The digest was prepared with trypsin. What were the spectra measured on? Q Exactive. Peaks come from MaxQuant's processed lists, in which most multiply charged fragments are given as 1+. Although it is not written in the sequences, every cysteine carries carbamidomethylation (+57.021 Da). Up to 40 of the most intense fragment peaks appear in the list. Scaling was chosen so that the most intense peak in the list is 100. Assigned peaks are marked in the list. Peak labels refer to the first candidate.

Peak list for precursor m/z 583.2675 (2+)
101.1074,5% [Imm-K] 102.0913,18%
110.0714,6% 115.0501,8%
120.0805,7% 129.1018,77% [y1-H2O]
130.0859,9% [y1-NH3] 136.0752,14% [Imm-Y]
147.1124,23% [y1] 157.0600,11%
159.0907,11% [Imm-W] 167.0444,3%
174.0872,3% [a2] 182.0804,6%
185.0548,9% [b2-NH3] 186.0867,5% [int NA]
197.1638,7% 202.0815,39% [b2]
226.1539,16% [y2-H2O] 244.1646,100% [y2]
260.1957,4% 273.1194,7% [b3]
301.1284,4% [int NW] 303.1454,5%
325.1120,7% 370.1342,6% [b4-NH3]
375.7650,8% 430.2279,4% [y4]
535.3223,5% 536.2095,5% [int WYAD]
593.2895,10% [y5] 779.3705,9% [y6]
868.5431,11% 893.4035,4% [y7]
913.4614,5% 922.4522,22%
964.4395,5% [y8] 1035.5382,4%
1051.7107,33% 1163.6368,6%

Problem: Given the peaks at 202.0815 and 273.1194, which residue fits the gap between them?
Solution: A difference of 71.0379 is observed; it matches alanine (A), residue mass 71.0371.

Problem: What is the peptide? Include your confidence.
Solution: SNANWYADPK
Conf.: 0.99

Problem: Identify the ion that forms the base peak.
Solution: Identity of m/z 244.1646: y2 - the last 2 residues (PK), charge 1+.

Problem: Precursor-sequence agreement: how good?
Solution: The computed m/z is 583.2673; the error is therefore +0.4 ppm.

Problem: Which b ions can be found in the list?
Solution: b2 and b3.